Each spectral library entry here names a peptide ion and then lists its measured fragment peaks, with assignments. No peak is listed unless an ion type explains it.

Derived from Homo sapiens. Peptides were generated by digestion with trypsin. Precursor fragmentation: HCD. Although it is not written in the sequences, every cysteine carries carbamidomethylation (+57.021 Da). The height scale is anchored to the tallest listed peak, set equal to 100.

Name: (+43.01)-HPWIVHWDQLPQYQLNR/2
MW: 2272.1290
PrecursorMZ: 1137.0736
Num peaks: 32
136.075 7 Imm-Y
153.077 8 a1+
159.091 8 Imm-W
175.119 19 y1+
181.072 16 b1+
272.135 6 y2-NH3+
350.220 7 internal IVH
389.182 10 internal PQY
397.223 51 internal PWI
464.204 7 b3+
496.293 22 internal PWIV
517.242 7 internal PQYQ
530.305 9 y4+
577.290 14 b4+
633.348 27 internal PWIVH
799.400 17 y12++
901.459 16 y7-NH3+
918.480 69 y7+
998.523 9 y15++
1031.560 15 y8+
1047.039 29 y16++
1128.568 9 prec-NH3++
1129.072 13 prec-NH3++ isotope
1142.602 11 y9-NH3+
1159.623 55 y9+
1274.648 54 y10+
1460.730 72 y11+
1580.792 7 b12+
1597.786 100 y12+
1696.857 57 y13+
1809.950 26 y14+
1810.940 32 y14+ isotope
Reliability: confident